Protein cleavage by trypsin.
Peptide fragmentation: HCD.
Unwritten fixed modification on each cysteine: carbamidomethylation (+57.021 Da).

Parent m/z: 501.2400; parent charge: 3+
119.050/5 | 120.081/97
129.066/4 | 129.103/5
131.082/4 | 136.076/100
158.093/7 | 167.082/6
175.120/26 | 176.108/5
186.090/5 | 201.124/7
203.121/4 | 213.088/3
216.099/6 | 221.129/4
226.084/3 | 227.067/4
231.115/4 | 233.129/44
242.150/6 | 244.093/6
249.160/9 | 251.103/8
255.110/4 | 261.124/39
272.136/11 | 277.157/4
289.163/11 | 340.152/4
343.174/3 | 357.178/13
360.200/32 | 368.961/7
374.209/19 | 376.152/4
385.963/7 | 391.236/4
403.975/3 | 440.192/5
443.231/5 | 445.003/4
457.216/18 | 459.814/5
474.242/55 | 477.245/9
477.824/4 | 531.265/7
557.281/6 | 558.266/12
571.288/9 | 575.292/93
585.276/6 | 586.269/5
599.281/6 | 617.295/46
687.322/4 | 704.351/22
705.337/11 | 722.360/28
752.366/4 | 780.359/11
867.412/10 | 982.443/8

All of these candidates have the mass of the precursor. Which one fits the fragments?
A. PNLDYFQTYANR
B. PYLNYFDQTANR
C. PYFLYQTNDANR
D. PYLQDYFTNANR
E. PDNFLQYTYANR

The answer is D.

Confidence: very strong
Annotation: 120.081 (immonium F), 136.076 (immonium Y), 158.093 (y(1)-NH3), 175.120 (y(1)), 186.090 (internal NA), 216.099 (internal TN), 233.129 (a(2)), 242.150 (internal LQ), 244.093 (internal QD), 249.160 (internal YL-CO), 261.124 (b(2)), 272.136 (y(2)-NH3), 277.157 (internal YL), 289.163 (y(2)), 343.174 (y(3)-NH3), 357.178 (internal LQD), 360.200 (y(3)), 374.209 (b(3)), 457.216 (y(4)-NH3), 474.242 (y(4)), 557.281 (y(5)-H2O), 558.266 (y(5)-NH3), 575.292 (y(5)), 599.281 (b(5)-H2O), 617.295 (b(5)), 704.351 (y(6)-H2O), 705.337 (y(6)-NH3), 722.360 (y(6)), 752.366 (a(6)), 780.359 (b(6)), 867.412 (y(7)-H2O), 982.443 (y(8)-H2O)